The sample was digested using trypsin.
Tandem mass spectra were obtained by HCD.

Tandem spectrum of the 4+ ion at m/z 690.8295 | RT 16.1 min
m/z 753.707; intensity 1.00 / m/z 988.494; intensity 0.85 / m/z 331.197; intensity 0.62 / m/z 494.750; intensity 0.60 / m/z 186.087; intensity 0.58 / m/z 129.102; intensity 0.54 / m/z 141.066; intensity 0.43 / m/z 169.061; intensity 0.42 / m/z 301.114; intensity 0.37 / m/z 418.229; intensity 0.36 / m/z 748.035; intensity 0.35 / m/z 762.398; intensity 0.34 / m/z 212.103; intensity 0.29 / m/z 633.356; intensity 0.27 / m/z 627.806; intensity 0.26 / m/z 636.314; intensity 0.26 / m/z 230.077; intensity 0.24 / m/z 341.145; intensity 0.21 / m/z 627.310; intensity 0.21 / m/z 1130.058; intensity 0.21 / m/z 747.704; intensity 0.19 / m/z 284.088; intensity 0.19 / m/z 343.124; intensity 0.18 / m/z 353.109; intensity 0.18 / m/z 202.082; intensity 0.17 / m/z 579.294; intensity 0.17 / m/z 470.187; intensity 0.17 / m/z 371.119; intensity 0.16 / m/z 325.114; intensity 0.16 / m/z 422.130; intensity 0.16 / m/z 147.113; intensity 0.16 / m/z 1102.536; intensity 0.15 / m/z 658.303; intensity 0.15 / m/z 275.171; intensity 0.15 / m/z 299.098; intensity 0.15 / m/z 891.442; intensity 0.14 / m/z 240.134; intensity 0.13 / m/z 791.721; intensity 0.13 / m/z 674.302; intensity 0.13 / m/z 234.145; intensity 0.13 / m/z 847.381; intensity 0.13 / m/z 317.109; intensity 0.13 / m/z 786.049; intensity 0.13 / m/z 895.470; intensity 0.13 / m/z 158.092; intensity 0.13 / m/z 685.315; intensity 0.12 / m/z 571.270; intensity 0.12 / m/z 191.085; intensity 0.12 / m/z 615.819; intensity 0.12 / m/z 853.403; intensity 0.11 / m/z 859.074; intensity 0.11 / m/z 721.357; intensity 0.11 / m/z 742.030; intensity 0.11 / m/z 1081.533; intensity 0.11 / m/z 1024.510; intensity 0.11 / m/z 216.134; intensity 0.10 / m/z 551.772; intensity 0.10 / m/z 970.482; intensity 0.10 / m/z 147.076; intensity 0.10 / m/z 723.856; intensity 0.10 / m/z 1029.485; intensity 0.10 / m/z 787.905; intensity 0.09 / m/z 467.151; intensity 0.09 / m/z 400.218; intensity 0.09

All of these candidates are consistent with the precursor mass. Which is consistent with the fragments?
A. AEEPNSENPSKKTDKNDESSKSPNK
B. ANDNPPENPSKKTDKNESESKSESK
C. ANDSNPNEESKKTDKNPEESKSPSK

C.

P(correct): 99%
Fragment annotation: 129.10 y1-H2O | 147.11 y1 | 158.09 a2 | 169.06 b2-NH3 | 186.09 b2 | 202.08 int SN | 212.10 int NP | 216.13 y2-H2O | 230.08 int ND | 234.15 y2 | 284.09 b3-NH3 | 299.10 int NDS-H2O | 301.11 b3 | 317.11 int NDS | 331.20 y3 | 341.15 int PNE | 371.12 b4-NH3 | 400.22 y4-H2O | 418.23 y4 | 470.19 int PNEE | 494.75 y9++ | 551.77 y10++ | 571.27 int PEESK | 615.82 y11++ | 633.36 y6 | 658.30 int PEESKS | 685.32 int PNEESK | 721.36 y19+++ | 723.86 y13++ | 753.71 y20+++ | 762.40 y7 | 787.91 y14++ | 791.72 y21+++ | 859.07 y23+++ | 891.44 y8 | 895.47 y16++ | 970.48 y9-H2O | 988.49 y9 | 1024.51 y18++ | 1081.53 y19++ | 1102.54 y10 | 1130.06 y20++